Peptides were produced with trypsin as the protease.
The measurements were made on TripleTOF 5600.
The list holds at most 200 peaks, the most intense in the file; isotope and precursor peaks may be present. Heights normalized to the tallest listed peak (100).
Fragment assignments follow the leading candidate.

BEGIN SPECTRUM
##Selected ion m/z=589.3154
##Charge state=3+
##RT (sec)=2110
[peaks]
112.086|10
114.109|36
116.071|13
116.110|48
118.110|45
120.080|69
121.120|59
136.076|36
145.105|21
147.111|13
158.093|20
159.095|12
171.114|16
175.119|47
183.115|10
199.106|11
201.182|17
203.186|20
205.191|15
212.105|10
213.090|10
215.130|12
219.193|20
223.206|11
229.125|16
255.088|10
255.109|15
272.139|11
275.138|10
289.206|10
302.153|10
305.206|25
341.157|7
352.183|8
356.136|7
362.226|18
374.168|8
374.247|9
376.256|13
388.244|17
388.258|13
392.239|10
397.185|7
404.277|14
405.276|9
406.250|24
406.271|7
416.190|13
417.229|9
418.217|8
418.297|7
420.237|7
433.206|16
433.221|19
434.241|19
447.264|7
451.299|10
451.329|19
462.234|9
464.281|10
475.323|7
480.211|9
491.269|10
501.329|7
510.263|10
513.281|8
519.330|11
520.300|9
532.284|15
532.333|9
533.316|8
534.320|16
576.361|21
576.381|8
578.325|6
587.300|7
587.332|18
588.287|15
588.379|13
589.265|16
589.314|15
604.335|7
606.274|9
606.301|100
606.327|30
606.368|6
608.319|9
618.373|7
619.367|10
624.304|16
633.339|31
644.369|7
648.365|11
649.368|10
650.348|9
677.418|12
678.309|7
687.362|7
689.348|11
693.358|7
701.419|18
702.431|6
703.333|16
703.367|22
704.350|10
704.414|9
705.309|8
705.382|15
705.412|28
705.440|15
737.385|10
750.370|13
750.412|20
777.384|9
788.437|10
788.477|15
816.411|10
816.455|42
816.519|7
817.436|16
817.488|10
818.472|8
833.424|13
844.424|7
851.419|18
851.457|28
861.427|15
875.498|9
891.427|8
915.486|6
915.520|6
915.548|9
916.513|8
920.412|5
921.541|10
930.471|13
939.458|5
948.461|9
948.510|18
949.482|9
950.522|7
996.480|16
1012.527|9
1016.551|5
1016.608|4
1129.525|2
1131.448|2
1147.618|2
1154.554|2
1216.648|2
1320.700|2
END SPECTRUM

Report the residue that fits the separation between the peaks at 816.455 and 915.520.
Gap of 99.065 observed, consistent with residue mass 99.068 for valine (V).

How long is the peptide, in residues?
Number of residues: 14.

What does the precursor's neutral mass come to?
A neutral mass of 1764.924 Da follows from (m/z − 1.00728) × 3.

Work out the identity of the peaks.
175.12	y1 +R
433.22	y4 +GSN
532.28	y5 +V
633.34	y6 +T
851.46	y8 +FA
950.52	y9 +V
491.27	b2 +[iTRAQ8plex]-EG
606.30	b3 +D
703.37	b4 +P
816.46	b5 +L
915.52	b6 +V
158.09	y1-NH3
272.14	y2-NH3
416.19	y4-NH3
833.42	y8-H2O
1216.65	b9-H2O
406.27	a1
112.09	immonium R-NH3
114.11	reporter
116.11	reporter
118.11	reporter
121.12	reporter

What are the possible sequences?
[iTRAQ8plex]-EGDPLVFATVGSNR (almost certain, 99%)

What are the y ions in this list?
y1, y4, y5, y6, y8 and y9.

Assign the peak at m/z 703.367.
The peak at m/z 703.367 is b4: the first 4 residues (EGDP), charge 1+.